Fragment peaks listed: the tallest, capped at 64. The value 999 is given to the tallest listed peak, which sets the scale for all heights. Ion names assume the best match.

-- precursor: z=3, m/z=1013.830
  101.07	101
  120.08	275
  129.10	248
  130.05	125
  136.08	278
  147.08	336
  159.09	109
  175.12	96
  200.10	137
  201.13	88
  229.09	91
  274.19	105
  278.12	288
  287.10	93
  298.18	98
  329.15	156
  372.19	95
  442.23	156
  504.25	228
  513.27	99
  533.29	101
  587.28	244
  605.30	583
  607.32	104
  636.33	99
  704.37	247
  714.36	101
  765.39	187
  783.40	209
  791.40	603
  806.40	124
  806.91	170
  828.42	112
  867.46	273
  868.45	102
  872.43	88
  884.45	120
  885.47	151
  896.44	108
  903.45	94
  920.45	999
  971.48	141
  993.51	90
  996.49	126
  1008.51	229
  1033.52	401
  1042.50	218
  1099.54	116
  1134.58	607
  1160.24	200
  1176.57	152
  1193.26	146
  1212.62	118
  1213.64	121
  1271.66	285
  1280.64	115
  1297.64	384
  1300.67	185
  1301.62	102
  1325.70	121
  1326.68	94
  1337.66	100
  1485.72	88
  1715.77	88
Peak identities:
m/z 920.45: y8
m/z 1134.58: y10
m/z 791.40: y7
m/z 605.30: y5
m/z 1033.52: y9
m/z 1297.64: y11
m/z 136.08: Y immonium
m/z 120.08: b3-H2O²⁺
m/z 704.37: y6
m/z 587.28: b7
m/z 504.25: y4
m/z 783.40: b9
m/z 765.39: b9-H2O
m/z 971.48: b11
m/z 806.40: b17²⁺
m/z 1213.64: b13+i
m/z 1325.70: b14
m/z 884.45: b10
m/z 1212.62: b13
m/z 1099.54: b12
m/z 101.07: Q immonium
m/z 513.27: int(PVTSQ)
m/z 298.18: int(PVT)
m/z 175.12: y1
m/z 372.19: b4
m/z 287.10: int(DNG)
m/z 1485.72: y13
m/z 201.13: int(VT)
Best candidate: GKADAGSPVTSQLIDNGMYTIESVTSNQR
Probability: 99%
PTMs: none
Elemental formula: C126H207N37O48S
Calculated mass: 3038.4615 Da
Explained intensity: 56%
Species: Cellulophaga lytica
Precursor neutral mass: 3038.468 Da
Residues whose order the peaks leave open: G1-D4, A5-S7, P8-V9, D15-N16, S26-Q28

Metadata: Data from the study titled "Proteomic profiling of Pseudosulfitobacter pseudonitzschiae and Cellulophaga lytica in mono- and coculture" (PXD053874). Species in the dataset: Cellulophaga lytica and Pseudosulfitobacter pseudonitzschiae. Recorded for this sample: material: cells from agar colonies; medium: RMAR agar (1.2% agar). Digestion: trypsin. MS2 spectra: HCD, acquired on Orbitrap Exploris 480.